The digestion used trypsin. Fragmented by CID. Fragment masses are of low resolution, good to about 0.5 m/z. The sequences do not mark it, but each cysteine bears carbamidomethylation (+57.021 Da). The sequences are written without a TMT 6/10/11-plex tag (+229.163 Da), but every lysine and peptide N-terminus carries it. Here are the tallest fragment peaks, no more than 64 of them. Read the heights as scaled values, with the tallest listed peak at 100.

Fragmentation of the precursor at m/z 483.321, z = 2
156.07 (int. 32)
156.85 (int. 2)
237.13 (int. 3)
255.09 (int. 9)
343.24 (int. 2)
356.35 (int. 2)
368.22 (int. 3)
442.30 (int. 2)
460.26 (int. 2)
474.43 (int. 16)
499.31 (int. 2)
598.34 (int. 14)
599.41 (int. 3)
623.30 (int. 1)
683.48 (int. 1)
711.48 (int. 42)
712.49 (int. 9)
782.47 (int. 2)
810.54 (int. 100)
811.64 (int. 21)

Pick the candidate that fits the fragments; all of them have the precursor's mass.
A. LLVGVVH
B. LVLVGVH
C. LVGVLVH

Option C, LVGVLVH. b and y ions matched: 6 for A, 7 for B and 10 for C.

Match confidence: very likely
Runners-up: LVGVIVH (long shot)
Labelled peaks (top candidate): b6 (810.54), b5 (711.48), y1 (156.07), b6 13C (811.64), parent-H2O^2 (474.43), b4 (598.34), b5 13C (712.49), y2 (255.09), y3 (368.22), b4 13C (599.41), y2-H2O (237.13), b1 (343.24), b2 (442.30), b3 (499.31)